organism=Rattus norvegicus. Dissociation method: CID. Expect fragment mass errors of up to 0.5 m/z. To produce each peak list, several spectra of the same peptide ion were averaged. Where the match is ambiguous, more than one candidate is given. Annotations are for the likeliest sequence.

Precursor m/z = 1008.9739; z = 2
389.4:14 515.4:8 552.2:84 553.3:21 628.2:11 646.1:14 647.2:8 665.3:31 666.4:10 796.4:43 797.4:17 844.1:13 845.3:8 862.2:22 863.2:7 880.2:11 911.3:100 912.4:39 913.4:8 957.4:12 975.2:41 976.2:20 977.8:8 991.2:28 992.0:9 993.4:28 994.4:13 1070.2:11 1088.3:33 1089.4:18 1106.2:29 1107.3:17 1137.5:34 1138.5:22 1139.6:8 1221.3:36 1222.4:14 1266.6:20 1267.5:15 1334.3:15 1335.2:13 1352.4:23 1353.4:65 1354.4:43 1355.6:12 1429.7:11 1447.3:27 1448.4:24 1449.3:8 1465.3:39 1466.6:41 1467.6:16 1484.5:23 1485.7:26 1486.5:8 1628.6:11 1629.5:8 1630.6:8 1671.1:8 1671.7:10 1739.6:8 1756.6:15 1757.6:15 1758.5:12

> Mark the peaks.
911.3 (y8), 552.2 (y5), 1353.4 (y12), 796.4 (y7), 1354.4 (y12 isotope), 975.2 (b9-H2O), 1465.3 (b13), 912.4 (y8 isotope), 1221.3 (b11), 1137.5 (y10), 1088.3 (b10-H2O), 665.3 (y6), 1106.2 (b10), 993.4 (b9), 1485.7 (y13 isotope), 1484.5 (y13), 1352.4 (b12), 862.2 (b8-H2O), 1138.5 (y10 isotope), 553.3 (y5 isotope), 1266.6 (y11), 976.2 (b9-H2O isotope), 1089.4 (b10-H2O isotope), 797.4 (y7 isotope), 1107.3 (b10 isotope), 1267.5 (y11 isotope), 1756.6 (b15), 1757.6 (b15 isotope), 646.1 (b6-H2O), 1222.4 (b11 isotope), 994.4 (b9 isotope), 880.2 (b8), 1628.6 (b14), 666.4 (y6 isotope), 1629.5 (b14 isotope), 515.4 (b5-H2O), 1739.6 (b15-NH3), 863.2 (b8-H2O isotope)

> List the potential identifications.
* SGTTWMSEILDMIYQGGK (99%)

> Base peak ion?
mz=911.3; ion=y8; description=the last 8 residues (DMIYQGGK), charge 1+

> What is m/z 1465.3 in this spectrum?
That peak, m/z 1465.3, is b13: the first 13 residues (SGTTWMSEILDMI), charge 1+.